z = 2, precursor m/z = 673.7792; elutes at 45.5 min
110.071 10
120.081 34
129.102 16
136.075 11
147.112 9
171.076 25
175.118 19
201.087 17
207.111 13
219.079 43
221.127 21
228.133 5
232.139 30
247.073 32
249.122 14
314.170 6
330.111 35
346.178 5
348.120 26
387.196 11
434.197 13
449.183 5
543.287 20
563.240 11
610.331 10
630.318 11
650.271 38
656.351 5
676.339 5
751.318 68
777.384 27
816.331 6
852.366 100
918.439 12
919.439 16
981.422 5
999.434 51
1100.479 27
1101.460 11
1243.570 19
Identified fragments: 120.081 (Imm-F), 175.118 (y1+), 219.079 (a2+), 221.127 (int TF-CO), 232.139 (y2+), 247.073 (b2+), 249.122 (int TF), 330.111 (b3-H2O+), 348.120 (b3+), 434.197 (y4+), 563.240 (y5+), 650.271 (y6+), 751.318 (y7+), 852.366 (y8+), 981.422 (y9-H2O+), 999.434 (y9+), 1100.479 (y10+)
Interpretation: DMTFTTSESDGR
Confidence: high
Elemental formula: C53H83N15O24S; Monoisotopic mass: 1345.5456 Da; Explained intensity: 67%; Bond coverage: 9 of 11; Species: Vibrio cholerae; Order taken from the database: D1-M2, S9-D10

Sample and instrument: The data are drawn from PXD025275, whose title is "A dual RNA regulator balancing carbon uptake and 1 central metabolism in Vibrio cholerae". The sample derives from Vibrio cholerae O1 biovar El Tor str. N16961. Experimental condition: material: cell lysate immunoprecipitate; genotype: wild type with empty vector control; treatment: anti-FLAG pull-down; medium: LB; time: mid-log phase. Digestion protease: trypsin. MS instrument: Q Exactive Plus | fragmentation: HCD.